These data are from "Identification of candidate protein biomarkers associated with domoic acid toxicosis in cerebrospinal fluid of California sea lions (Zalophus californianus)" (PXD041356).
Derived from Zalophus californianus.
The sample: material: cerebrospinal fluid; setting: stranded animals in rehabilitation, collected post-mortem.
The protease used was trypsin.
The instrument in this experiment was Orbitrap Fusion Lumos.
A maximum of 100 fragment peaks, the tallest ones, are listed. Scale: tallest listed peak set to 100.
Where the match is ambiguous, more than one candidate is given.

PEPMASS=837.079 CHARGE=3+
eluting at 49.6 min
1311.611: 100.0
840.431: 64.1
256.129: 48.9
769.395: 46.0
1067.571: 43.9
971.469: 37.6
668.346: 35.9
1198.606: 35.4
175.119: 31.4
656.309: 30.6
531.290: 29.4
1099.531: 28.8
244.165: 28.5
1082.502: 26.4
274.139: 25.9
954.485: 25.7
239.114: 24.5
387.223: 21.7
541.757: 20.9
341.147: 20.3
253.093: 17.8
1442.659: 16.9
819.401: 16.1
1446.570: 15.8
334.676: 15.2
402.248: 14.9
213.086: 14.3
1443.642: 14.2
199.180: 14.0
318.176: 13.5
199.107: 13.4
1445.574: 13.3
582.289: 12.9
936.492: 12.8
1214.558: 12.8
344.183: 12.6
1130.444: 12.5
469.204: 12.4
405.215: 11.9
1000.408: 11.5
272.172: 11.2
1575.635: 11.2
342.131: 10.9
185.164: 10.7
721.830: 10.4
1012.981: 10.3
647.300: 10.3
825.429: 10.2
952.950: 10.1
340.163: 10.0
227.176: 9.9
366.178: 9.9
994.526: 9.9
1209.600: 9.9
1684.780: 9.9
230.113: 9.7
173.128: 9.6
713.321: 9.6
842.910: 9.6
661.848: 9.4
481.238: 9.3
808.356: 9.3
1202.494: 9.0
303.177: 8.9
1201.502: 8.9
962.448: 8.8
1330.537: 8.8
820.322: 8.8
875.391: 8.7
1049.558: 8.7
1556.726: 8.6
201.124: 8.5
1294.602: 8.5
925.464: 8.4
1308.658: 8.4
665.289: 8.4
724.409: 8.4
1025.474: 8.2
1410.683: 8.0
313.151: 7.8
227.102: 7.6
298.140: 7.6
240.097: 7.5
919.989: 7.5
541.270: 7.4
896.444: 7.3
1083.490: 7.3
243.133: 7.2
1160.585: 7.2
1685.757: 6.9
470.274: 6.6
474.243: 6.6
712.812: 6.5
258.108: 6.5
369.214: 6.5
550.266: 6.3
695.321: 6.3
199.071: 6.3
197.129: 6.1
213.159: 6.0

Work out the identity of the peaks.
int(VT-CO) = 173.128, y1+ = 175.119, int(VL-CO) = 185.164, int(VT) = 201.124, int(PD) = 213.086, int(VL) = 213.159, int(TH) = 239.114, int(EL) = 243.133, b3-H2O+ = 256.129, b3+ = 274.139, y2+ = 303.177, y5++ = 334.676, int(THT) = 340.163, int(PDQ) = 341.147, int(TEL) = 344.183, int(HEV) = 366.178, b4-H2O+ = 369.214, b4+ = 387.223, y3+ = 402.248, int(THTE) = 469.204, int(HTEL) = 481.238, y4+ = 531.290, y9-H2O++ = 541.270, y9-NH3++ = 541.757, y9++ = 550.266, y11-H2O++ = 647.300, y11++ = 656.309, y5+ = 668.346, y12-NH3++ = 713.321, y12++ = 721.830, y6+ = 769.395, y7+ = 840.431, y16-H2O++ = 952.950, b9+ = 954.485, y8+ = 971.469, b10-H2O+ = 1049.558, b10+ = 1067.571, y9-NH3+ = 1082.502, y9+ = 1099.531, b11+ = 1198.606, y10+ = 1214.558, y11+ = 1311.611, b13+ = 1410.683, y12+ = 1442.659, y14+ = 1684.780

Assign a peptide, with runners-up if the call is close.
SSVLVTHTELMPDQMATHEVQR
Certainty: confident
Close rivals: none in contention

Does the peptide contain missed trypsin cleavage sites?
Count: 0.